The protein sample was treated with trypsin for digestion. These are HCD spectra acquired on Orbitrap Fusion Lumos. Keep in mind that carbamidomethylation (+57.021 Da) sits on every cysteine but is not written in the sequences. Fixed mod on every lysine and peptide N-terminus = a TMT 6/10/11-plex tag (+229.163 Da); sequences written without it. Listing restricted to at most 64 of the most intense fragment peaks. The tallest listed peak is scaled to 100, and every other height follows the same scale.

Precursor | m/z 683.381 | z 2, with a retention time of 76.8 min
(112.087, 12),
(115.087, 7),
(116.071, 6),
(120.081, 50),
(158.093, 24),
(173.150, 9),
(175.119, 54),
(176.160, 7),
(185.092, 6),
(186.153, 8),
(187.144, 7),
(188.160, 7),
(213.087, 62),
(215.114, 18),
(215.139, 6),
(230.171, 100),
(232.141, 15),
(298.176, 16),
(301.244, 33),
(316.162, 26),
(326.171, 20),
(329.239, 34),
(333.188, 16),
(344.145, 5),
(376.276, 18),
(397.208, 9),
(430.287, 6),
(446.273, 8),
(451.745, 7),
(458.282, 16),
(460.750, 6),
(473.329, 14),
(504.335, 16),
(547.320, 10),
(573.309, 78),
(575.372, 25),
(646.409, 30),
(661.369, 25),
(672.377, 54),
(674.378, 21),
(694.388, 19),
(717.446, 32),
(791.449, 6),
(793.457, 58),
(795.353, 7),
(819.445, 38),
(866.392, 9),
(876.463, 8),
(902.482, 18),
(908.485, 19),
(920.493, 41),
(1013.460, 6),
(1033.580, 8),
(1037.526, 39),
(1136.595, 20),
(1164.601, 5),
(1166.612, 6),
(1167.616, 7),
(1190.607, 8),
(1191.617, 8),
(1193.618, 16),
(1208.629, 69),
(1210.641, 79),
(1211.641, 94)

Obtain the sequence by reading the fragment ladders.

The precursor sits at m/z 683.381 with charge 2+, so the neutral mass is 1364.747 Da.

Reading the y ions from the C-terminus, with water plus a proton (19.018) as the start:
y1 175.119: +156.101 = R
y2 232.141: +57.022 = G
y3 333.188: +101.047 = T
y4 446.273: +113.085 = L/I
y5 547.320: +101.047 = T
y6 694.388: +147.068 = F
y7 793.457: +99.069 = V
y8 908.485: +115.028 = D
y9 1037.526: +129.041 = E
What remains between the final y ion and the whole peptide (MH+)? 328.23 = V with the terminal +229.16

b-ion ladder, read starting at the N-terminus, from a single proton (1.007):
b1 329.239: +328.232 = V with the terminal +229.16
b2 458.282: +129.043 = E
b3 573.309: +115.027 = D
b4 672.377: +99.068 = V
b5 819.445: +147.068 = F
b6 920.493: +101.048 = T
b7 1033.580: +113.087 = L/I
Delta mass, final b ion to full peptide (MH+ minus water): 314.16 = a gap, left open

With a calculated mass of 1364.750 Da, VEDVFTITGR is the matched peptide. The ladders do not distinguish L from I.

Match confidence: 0.99
Assignments: 230.171 -> tag ion, 573.309 -> b3, 793.457 -> y7, 175.119 -> y1, 672.377 -> b4, 120.081 -> imm. F, 920.493 -> b6, 1037.526 -> y9, 819.445 -> b5, 329.239 -> b1, 301.244 -> a1, 316.162 -> y3-NH3, 158.093 -> y1-NH3, 674.378 -> p-H2O(2+), 908.485 -> y8, 694.388 -> y6, 902.482 -> b6-H2O, 215.114 -> y2-NH3, 458.282 -> b2, 333.188 -> y3, 232.141 -> y2, 112.087 -> imm. R-NH3, 547.320 -> y5, 446.273 -> y4, 1033.580 -> b7, 187.144 -> int TI-CO, 215.139 -> int TI, 791.449 -> a5, 430.287 -> a2, 344.145 -> int EDV